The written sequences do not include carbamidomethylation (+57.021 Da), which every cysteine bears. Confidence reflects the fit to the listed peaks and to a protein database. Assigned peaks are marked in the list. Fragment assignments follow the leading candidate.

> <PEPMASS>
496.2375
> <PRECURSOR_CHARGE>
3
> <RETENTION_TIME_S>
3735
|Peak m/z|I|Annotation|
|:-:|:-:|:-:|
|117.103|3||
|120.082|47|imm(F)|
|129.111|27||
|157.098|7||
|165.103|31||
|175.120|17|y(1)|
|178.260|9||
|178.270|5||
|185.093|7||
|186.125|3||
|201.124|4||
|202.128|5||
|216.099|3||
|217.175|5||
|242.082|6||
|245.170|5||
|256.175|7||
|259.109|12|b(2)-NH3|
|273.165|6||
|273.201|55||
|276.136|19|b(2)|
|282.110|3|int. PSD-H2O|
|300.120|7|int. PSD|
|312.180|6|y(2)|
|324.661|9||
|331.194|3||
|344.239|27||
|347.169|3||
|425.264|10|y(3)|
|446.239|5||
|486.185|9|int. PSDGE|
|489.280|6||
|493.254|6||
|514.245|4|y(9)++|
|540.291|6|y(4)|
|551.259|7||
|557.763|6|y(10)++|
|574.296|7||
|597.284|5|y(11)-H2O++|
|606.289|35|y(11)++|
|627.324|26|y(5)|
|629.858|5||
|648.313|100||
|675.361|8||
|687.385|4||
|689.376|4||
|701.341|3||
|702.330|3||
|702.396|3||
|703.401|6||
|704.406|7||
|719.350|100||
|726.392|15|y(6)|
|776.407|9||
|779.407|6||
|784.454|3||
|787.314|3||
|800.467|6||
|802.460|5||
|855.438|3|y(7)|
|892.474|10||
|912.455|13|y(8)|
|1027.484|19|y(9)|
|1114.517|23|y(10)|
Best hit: FQPSDGEVSDLHR
Conf.: secure, 99%
Elemental formula: C63H95N19O23
Theoretical neutral mass: 1485.6848 Da
Error: +3.9 ppm
Cleavages seen: 11 of 12
Protein: L-ribulokinase protein (rtlK, Q2K6L9)
Residues: 511-523
Organism: Rhizobium etli
Further peaks fit a co-eluting peptide: VHQQPVLIQAAER, charge 3, m/z 496.95; its peaks: y(4) 446.24, b(4) 493.25, y(5) 574.30, y(6) 687.39, b(6) 689.38, y(7) 800.47, b(7) 802.46

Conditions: Source organism: Rhizobium etli CFN 42. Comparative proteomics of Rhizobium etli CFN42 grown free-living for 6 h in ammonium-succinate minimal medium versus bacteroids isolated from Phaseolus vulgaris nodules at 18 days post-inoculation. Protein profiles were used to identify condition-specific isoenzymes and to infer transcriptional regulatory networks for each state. Sample conditions: strain: CFN42; material: bacteroids from root nodules; setting: symbiosis with Phaseolus vulgaris; time: 18 days post-inoculation. Cleavage enzyme: trypsin. Measured on LTQ (HCD).